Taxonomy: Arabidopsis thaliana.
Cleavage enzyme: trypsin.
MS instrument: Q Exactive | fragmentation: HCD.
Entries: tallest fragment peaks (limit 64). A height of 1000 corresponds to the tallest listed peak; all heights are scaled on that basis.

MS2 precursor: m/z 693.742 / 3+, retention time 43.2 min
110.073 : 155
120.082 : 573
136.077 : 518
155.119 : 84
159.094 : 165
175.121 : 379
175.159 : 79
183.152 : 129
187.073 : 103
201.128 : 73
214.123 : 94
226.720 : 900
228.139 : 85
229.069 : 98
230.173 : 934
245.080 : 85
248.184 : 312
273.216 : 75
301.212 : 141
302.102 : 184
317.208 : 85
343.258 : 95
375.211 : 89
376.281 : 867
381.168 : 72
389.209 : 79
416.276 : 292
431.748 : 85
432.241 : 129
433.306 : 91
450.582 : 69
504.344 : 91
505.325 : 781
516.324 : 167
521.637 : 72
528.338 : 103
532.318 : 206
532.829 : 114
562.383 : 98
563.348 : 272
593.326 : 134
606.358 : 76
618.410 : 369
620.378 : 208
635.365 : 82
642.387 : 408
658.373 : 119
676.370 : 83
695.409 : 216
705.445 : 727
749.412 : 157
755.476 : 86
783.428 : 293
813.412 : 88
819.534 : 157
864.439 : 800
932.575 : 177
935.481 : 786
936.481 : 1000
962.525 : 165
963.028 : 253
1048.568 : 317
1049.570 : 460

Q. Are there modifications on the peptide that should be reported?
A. Yes. On the peptide: a TMT 6/10/11-plex tag on the N-terminus and a TMT 6/10/11-plex tag on K15.

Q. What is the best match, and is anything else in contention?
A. (+229.16)-SVFGEDALVNLSIEK(+229.16)
Reliability: firm
Lower-ranked matches: n/a

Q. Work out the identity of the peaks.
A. 120.082: Imm-F | 187.073: internal-GE | 201.128: internal-LS | 214.123: internal-VN | 228.139: internal-NL | 230.173: cleaved tag | 245.080: internal-ED | 302.102: internal-GED | 317.208: b1 | 376.281: y1 | 416.276: b2 | 505.325: y2 | 516.324: y7^2 | 563.348: b3 | 618.410: y3 | 705.445: y4 | 749.412: b5 | 864.439: b6 | 932.575: y6 | 935.481: b7 | 1048.568: b8

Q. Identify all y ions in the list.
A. y1, y2, y3, y4, y6 and y7.

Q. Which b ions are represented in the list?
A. b1, b2, b3, b5, b6, b7 and b8.

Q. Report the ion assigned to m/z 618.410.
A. The ion observed at m/z 618.410 is y3. It represents the last 3 residues (IEK), charge 1+.